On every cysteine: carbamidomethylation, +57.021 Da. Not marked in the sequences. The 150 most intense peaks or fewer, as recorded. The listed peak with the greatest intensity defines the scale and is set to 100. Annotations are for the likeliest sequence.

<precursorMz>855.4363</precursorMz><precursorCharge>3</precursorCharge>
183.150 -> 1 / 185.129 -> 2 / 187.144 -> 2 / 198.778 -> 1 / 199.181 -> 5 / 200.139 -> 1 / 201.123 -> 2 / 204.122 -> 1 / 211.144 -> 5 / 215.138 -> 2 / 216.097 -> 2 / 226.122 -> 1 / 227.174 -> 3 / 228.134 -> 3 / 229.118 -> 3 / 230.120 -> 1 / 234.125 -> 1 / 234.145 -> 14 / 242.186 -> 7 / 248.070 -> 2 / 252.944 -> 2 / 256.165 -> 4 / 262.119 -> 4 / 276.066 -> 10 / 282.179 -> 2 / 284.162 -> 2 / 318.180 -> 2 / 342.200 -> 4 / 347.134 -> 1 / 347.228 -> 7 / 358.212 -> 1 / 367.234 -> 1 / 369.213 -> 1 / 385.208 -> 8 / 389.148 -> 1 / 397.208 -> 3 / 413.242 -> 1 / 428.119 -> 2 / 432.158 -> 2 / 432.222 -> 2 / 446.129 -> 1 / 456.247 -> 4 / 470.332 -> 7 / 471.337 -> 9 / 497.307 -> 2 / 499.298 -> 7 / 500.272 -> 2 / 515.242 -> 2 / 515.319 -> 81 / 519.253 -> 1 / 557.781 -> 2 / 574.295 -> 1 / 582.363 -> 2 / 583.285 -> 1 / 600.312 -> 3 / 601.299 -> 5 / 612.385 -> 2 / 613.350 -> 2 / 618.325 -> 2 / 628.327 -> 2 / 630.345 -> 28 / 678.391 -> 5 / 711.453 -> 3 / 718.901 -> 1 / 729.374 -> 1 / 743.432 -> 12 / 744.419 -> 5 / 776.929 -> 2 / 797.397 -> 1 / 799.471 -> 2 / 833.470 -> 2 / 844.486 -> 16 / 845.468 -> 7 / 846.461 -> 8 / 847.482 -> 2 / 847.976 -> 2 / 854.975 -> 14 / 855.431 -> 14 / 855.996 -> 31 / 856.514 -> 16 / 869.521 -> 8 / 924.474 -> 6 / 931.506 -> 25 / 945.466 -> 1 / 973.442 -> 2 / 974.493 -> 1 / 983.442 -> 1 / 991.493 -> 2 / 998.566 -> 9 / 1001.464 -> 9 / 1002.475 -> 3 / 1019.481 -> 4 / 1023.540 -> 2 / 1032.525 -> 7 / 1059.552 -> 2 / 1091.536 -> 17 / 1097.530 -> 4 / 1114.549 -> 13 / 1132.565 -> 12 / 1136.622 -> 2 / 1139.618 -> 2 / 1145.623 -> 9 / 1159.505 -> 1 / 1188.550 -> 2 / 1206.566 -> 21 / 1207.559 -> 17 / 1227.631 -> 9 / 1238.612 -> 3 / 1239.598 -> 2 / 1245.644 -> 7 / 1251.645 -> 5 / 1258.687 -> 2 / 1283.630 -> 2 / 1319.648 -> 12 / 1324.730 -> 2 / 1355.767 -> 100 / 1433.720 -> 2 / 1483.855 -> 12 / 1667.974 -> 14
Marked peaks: 515.319 = y5; 630.345 = y6; 931.506 = y9; 1206.566 = y11; 1207.559 = y11 isotope; 1091.536 = y10; 844.486 = y8; 855.431 = precursor^3+; 234.145 = y2; 1114.549 = b11-18; 1319.648 = y12; 743.432 = y7; 1132.565 = b11; 276.066 = DC internal; 1001.464 = b10-18; 1227.631 = b12-18; 1245.644 = b12; 347.228 = y3; 199.181 = LL-28 internal; 601.299 = b6-17; 262.119 = FN internal; 1019.481 = b10; 342.200 = LID internal; 397.208 = IDPA internal; 228.134 = VQ internal; 1002.475 = b10-18 isotope; 229.118 = ID internal; 227.174 = LL internal; 600.312 = b6-18; 618.325 = b6; 187.144 = TL-28 internal; 201.123 = y4-17^2+; 185.129 = AL internal; 1188.550 = y11-18; 432.222 = b4; 318.180 = b3; 248.070 = CS internal; 215.138 = TL internal; 497.307 = y5-18; 282.179 = PAL internal; 234.125 = FN-28 internal; 369.213 = PALS internal; 200.139 = VQ-28 internal; 519.253 = b5; 389.148 = IDC internal
Sequence: GLFNSVQDGTLLIDCSTIDPALSK (prob. 99%)
Modifications: only the fixed ones
Elemental formula: C111H182N28O39S
Cleavages seen: 16 of 23
Protein match: 3-hydroxyisobutyrate dehydrogenase (NEMVEDRAFT_v1g178116, A7RHX8)
Location: 111-134
Organism: Nematostella vectensis
Neutral mass: 2563.287 Da

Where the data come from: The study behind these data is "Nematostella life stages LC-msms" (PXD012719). The biological material was derived from Nematostella vectensis. Protease for the digest: trypsin. Data were collected on Q Exactive. Peaks come from MaxQuant's processed lists, in which most multiply charged fragments are given as 1+.